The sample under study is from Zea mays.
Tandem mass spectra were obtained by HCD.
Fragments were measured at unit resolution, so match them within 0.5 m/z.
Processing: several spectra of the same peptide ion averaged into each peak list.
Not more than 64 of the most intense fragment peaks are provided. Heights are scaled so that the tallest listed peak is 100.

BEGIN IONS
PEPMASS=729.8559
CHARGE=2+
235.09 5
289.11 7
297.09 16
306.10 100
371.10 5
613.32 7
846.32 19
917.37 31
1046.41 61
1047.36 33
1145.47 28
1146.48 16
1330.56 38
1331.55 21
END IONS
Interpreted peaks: y(2) = 306.10 | y(6) = 846.32 | y(7) = 917.37 | y(8) = 1046.41 | y(9) = 1145.47 | y(11) = 1330.56 | b(6) = 613.32 | y(2)-NH3 = 289.11 | b(3)-NH3 = 297.09 | y(8) 13C = 1047.36 | y(9) 13C = 1146.48 | y(11) 13C = 1331.55
Shortlist:
1. KNAVEAYVYDMR | 99%
Modified residues: none
Chemical formula: C64H99N17O20S
Calculated monoisotopic mass: 1457.6973 Da
Matched intensity: 97%
Order not fixed by the main ion series: N2-A3, Y7-D10, M11-R12